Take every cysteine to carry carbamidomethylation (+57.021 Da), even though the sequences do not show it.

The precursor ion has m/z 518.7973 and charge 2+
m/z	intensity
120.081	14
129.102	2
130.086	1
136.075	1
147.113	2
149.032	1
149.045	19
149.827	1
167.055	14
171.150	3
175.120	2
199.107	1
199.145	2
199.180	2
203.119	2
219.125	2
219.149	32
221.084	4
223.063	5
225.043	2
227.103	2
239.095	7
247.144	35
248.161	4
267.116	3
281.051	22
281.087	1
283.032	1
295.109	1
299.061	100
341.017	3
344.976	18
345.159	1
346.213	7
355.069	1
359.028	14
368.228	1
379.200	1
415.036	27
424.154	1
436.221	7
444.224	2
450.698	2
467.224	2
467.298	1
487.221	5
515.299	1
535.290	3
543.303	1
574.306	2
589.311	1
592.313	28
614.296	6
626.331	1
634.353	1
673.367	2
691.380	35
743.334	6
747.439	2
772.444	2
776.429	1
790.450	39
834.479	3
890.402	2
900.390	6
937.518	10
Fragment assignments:
147.113 → y1 +K
248.161 → y2 +T
379.200 → y3 +M
436.221 → y4 +G
535.290 → y5 +V
592.313 → y6 +G
691.380 → y7 +V
790.450 → y8 +V
937.518 → y9 +F
247.144 → b2 +VF
346.213 → b3 +V
129.102 → y1-H2O
130.086 → y1-NH3
574.306 → y6-H2O
673.367 → y7-H2O
772.444 → y8-H2O
219.149 → a2
171.150 → internal-VV-CO
199.145 → internal-VV
345.159 → internal-GVGM
120.081 → imm(F)
First choice: VFVVGVGMTK (0.99)
Mods: none
Chemical formula: C48H81N11O12S
Calculated monoisotopic mass: 1035.5787 Da
Error: +1.3 ppm
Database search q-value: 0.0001
Precursor neutral mass: 1035.580 Da

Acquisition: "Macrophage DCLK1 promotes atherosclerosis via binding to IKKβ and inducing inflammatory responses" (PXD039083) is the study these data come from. The biological source of the sample is Homo sapiens. The study asks how macrophage DCLK1 promotes atherosclerosis. Proteins binding DCLK1 were identified by anti-Flag co-immunoprecipitation from 293T cells transfected with Flag-DCLK1, with IgG as negative control, followed by LC-MS/MS. Experimental condition: strain: HEK293T; material: cell lysate immunoprecipitate; genotype: Flag-DCLK1 overexpression; extract: co-immunoprecipitation. Proteins were digested with trypsin. MS2 spectra: HCD, acquired on Q Exactive Plus.